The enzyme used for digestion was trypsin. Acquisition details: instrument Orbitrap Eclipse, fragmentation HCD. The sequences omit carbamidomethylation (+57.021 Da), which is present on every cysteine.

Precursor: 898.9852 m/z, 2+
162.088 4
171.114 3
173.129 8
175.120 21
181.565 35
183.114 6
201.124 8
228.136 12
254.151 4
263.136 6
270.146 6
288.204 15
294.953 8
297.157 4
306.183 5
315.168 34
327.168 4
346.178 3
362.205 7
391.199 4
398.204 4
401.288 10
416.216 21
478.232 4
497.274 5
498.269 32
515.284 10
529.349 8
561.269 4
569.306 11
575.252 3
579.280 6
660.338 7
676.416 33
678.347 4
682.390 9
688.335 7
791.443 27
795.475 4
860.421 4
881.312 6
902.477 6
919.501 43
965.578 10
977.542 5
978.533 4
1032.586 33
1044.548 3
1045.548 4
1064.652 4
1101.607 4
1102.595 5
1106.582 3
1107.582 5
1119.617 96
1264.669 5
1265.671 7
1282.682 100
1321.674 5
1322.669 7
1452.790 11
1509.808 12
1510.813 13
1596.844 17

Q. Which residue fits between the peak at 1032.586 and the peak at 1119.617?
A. The spacing comes out at 87.031. That corresponds to serine (S), residue mass 87.032.

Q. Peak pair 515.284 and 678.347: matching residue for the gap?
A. Subtraction gives 163.063, which matches the residue mass of tyrosine (Y) (163.063).

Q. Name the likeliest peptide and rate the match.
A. VTSGK[Acetyl]YSLQDFQILR (confidence 99%)

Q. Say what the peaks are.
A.
- a2, 173.129
- y1, 175.120
- b2-H2O, 183.114
- b2, 201.124
- internal GK[Acetyl], 228.136
- b3-H2O, 270.146
- y2, 288.204
- internal SGK[Acetyl]-H2O, 297.157
- internal SGK[Acetyl], 315.168
- b4-H2O, 327.168
- internal GK[Acetyl]Y, 391.199
- y3, 401.288
- internal TSGK[Acetyl], 416.216
- internal SGK[Acetyl]Y, 478.232
- b5-H2O, 497.274
- b5, 515.284
- y4, 529.349
- b6-H2O, 660.338
- y5, 676.416
- b6, 678.347
- y6, 791.443
- y7-NH3, 902.477
- y7, 919.501
- y8, 1032.586
- y9-H2O, 1101.607
- y9-NH3, 1102.595
- y9, 1119.617
- y10-H2O, 1264.669
- y10-H2O isotope, 1265.671
- y10, 1282.682
- y11, 1452.790
- y12, 1509.808
- y12 isotope, 1510.813
- y13, 1596.844

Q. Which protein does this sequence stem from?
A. cAMP-dependent protein kinase type 1 (TPK1, P06244), residues 77 to 91.

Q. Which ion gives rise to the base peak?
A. It is y10 at m/z 1282.682: the last 10 residues (YSLQDFQILR), charge 1+.

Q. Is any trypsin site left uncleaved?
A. Zero missed sites.

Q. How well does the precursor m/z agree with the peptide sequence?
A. Expected m/z 898.9807; deviation +5.0 ppm.